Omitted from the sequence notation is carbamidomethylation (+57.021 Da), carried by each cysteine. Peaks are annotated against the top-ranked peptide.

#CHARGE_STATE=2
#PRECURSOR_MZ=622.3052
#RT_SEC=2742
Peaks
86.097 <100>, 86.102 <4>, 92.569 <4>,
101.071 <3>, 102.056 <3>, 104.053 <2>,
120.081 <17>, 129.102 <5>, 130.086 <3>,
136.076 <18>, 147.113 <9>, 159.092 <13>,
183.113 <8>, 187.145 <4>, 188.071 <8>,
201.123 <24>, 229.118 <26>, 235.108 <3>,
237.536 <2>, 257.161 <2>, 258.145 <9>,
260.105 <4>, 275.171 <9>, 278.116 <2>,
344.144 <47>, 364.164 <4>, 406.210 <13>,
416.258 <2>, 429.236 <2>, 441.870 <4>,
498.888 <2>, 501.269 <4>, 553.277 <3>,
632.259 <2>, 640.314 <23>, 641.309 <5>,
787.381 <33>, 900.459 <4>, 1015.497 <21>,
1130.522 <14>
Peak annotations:
ion	m/z
y_1	147.11
y_2	275.17
y_3	406.21
y_4	553.28
y_5	640.31
y_6	787.38
y_7	900.46
y_8	1015.50
y_9	1130.52
b_2	229.12
b_3	344.14
y_1-18	129.10
y_1-17	130.09
y_2-18	257.16
y_2-17	258.15
a_2	201.12
int FS	235.11
int MQ	260.11
imm. L/I	86.10
imm. Q	101.07
imm. M	104.05
imm. F	120.08
Best candidate: LDDLFSFMQK, 0.99
Modified residues: none
Elemental formula: C57H86N12O17S
Mass error: +0.3 ppm
Explained intensity: 80%
Bond coverage: 9 of 9
Observed mass: 1242.596 Da

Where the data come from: Sample from Homo sapiens. Sample conditions: run type: fraction series; strain: Hep3B; material: cells; health: hepatocellular carcinoma; method: Q Exactive, data-dependent LC-MS/MS; fraction: fraction 14. Fragmentation: HCD.